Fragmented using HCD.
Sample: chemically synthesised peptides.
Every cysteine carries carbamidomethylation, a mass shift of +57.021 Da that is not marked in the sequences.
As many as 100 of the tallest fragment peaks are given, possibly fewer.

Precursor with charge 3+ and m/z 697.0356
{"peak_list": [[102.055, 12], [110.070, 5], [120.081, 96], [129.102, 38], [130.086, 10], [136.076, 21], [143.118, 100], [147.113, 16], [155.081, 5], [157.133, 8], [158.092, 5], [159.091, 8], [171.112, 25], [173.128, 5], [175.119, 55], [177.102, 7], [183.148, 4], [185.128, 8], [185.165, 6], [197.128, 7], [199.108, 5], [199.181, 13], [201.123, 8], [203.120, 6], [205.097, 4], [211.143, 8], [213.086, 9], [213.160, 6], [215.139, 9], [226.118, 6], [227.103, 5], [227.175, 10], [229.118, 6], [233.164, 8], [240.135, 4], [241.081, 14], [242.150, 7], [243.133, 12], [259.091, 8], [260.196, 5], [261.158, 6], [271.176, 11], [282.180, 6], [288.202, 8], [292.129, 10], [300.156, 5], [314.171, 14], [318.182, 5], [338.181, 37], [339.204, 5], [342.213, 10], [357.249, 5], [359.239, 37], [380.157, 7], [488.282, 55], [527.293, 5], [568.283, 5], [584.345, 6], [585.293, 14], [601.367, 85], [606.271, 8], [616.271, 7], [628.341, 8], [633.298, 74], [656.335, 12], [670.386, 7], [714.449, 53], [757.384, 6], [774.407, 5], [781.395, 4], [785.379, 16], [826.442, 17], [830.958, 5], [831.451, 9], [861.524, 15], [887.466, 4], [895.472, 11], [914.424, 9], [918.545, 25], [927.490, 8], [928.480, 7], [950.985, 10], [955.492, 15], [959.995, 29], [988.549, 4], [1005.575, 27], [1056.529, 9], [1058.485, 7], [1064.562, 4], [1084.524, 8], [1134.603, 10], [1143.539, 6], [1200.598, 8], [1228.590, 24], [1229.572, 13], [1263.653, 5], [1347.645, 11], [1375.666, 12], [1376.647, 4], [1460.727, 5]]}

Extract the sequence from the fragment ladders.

The precursor m/z of 697.0356 at charge 3+ translates to a neutral mass of 2088.085 Da.

y series read C-terminus first; origin at water plus a proton (19.018):
y1 175.119: +156.101 = R
y2 288.202: +113.083 = L/I
y3 359.239: +71.037 = A
y4 488.282: +129.043 = E
y5 601.367: +113.085 = L/I
y6 714.449: +113.082 = L/I
y7 861.524: +147.075 = F
y8 918.545: +57.021 = G
y9 1005.575: +87.030 = S
y10 1134.603: +129.028 = E
y11 1263.653: +129.050 = E
Interval from the last y ion to the full peptide (MH+): 825.44 = residues left unassigned

With a proton (1.007) as the starting point, the b ladder from the N-terminus reads:
b2 171.112: +170.105 = a gap consistent with A + V, or G + L/I
b3 300.156: +129.044 = E
b5 585.293: +285.137 = a gap consistent with E + R, or V + W
b7 826.442: +241.149 = a gap consistent with L/I + Q
b8 955.492: +129.050 = E
b9 1084.524: +129.032 = E
b11 1228.590: +144.066 = a gap consistent with G + S
b12 1375.666: +147.076 = F

So far the sequence reads [gap 170.105]E[gap 285.137][gap 241.149]EESGFLLEALR, with masses in place of the unread parts. Any L could be I.

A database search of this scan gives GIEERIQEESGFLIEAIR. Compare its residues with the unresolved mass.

Gap 170.105 -> GI (170.106)
Gap 285.137 -> ER (285.144)
Gap 241.149 -> IQ (241.143)
The peptide's calculated mass is 2088.085 Da.

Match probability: 99%
What each peak is: imm E = 102.055, imm F = 120.081, a2 = 143.118, internal AI-CO = 157.133, y1-NH3 = 158.092, b2 = 171.112, y1 = 175.119, internal GF-CO = 177.102, internal AI = 185.128, internal LI-CO = 199.181, internal GF = 205.097, internal IE-CO = 215.139, internal LI = 227.175, internal FL-CO = 233.164, internal EE-H2O = 241.081, internal IQ = 242.150, internal IE = 243.133, internal EE = 259.091, internal FL = 261.158, y2-NH3 = 271.176, y2 = 288.202, internal SGF = 292.129, b3 = 300.156, internal IEA = 314.171, internal GFL = 318.182, y3-NH3 = 342.213, y3 = 359.239, y4 = 488.282, internal ERIQ = 527.293, b5-NH3 = 568.283, y5-NH3 = 584.345, b5 = 585.293, y5 = 601.367, b11-NH3 2+ = 606.271, y6 = 714.449, b7 = 826.442, y14 2+ = 830.958, y7 = 861.524, y15 2+ = 895.472, y8 = 918.545, a8 = 927.490, y16-H2O 2+ = 950.985, b8 = 955.492, y16 2+ = 959.995, y9-NH3 = 988.549, y9 = 1005.575, a9 = 1056.529, b9 = 1084.524, y10 = 1134.603, b11 = 1228.590, y11 = 1263.653, a12 = 1347.645, b12 = 1375.666